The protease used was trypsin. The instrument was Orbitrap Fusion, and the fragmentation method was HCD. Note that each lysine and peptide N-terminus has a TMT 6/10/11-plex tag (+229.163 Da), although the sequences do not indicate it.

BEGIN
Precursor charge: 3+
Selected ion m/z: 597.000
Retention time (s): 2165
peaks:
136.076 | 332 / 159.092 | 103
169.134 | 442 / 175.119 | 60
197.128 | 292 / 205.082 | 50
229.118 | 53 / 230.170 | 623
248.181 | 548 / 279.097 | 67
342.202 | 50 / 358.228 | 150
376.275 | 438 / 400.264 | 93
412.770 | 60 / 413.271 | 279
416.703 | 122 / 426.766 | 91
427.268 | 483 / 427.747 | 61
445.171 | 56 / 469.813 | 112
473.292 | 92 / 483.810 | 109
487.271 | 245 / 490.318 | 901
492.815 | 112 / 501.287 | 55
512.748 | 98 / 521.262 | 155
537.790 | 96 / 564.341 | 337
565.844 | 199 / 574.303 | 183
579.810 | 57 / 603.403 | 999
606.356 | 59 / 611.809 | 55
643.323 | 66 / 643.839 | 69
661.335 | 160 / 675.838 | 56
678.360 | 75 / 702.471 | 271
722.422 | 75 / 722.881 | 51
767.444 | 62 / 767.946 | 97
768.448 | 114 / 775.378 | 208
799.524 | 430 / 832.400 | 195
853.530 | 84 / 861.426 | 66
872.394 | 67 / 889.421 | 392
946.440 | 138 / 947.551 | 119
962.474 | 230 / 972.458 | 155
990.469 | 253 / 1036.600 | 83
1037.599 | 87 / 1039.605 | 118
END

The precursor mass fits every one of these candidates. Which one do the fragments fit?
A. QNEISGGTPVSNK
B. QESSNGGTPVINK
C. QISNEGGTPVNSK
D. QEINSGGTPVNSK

(B)
b and y ions that find a matching peak: 3 for A, 14 for B, 2 for C and 3 for D.

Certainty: very high
Interpreted peaks: 376.275 = y1, 490.318 = y2, 603.403 = y3, 702.471 = y4, 799.524 = y5, 400.264 = y5^2, 358.228 = b1, 487.271 = b2, 574.303 = b3, 661.335 = b4, 775.378 = b5, 832.400 = b6, 889.421 = b7, 990.469 = b8, 473.292 = y2-NH3, 643.323 = b4-H2O, 872.394 = b7-NH3, 972.458 = b8-H2O, 861.426 = a7, 962.474 = a8, 169.134 = int. PV-CO, 197.128 = int. PV, 230.170 = tag ion